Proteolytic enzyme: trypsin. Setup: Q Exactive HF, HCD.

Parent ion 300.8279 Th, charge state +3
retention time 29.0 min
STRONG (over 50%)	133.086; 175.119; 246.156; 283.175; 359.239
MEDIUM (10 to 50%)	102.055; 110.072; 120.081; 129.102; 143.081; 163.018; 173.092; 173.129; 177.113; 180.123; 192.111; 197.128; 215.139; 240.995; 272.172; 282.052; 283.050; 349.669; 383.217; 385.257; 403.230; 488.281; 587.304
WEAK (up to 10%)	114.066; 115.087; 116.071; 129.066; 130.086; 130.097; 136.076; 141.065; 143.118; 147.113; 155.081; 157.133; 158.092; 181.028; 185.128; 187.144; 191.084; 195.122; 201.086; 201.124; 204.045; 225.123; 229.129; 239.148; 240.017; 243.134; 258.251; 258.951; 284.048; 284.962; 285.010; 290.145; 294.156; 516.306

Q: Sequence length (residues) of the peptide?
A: Residue count: 8.

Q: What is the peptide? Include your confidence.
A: IAEGFHAR (prob. 0.90) or LAEGFHAR (prob. 0.05)

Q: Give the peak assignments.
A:
  102.055 immonium E
  110.072 immonium H
  120.081 immonium F
  157.133 a2
  158.092 y1-NH3
  175.119 y1
  185.128 b2
  192.111 y3 2+
  229.129 y2-NH3
  246.156 y2
  294.156 y5 2+
  349.669 y6-H2O 2+
  383.217 y3
  587.304 y5